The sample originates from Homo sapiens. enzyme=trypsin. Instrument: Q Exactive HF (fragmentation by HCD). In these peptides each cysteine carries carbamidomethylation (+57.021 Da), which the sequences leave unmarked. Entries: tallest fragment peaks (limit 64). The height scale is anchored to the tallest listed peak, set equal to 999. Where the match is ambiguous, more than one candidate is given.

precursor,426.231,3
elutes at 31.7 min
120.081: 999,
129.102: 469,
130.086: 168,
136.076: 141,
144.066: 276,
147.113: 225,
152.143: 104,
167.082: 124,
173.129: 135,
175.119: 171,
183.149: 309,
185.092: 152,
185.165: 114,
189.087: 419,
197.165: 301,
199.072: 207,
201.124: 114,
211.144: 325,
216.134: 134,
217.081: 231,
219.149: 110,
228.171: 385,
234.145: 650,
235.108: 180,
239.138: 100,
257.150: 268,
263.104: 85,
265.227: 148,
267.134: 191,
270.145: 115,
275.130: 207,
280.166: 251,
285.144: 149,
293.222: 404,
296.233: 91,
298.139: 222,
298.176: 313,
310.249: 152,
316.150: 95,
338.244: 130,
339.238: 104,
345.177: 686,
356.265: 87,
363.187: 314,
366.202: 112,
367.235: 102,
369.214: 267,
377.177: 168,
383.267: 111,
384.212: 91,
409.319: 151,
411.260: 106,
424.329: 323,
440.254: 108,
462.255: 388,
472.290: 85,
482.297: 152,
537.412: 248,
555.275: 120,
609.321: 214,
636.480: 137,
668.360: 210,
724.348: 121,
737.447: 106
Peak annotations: [(147.113, "y1"), (234.145, "y2"), (363.187, "y3"), (462.255, "y4"), (609.321, "y5"), (724.348, "y6"), (211.144, "b2"), (298.176, "b3"), (411.260, "b4"), (482.297, "b5"), (668.360, "b7"), (129.102, "y1-H2O"), (130.086, "y1-NH3"), (216.134, "y2-H2O"), (345.177, "y3-H2O"), (280.166, "b3-H2O"), (183.149, "a2"), (383.267, "a4"), (167.082, "internal PS-H2O"), (173.129, "internal SL-CO"), (185.092, "internal PS"), (189.087, "internal ES-CO"), (199.072, "internal ES-H2O"), (201.124, "internal SL"), (217.081, "internal ES"), (235.108, "internal DF-CO"), (263.104, "internal DF"), (298.139, "internal VES-H2O"), (316.150, "internal VES"), (369.214, "internal PSLA"), (555.275, "internal PSLAAD"), (120.081, "immonium F")]
Top hit: LPSLAADFVESK, 0.99
Taxon: Homo sapiens; Specificity: one end was not made by the enzyme; Stretches of unproven order: L1-P2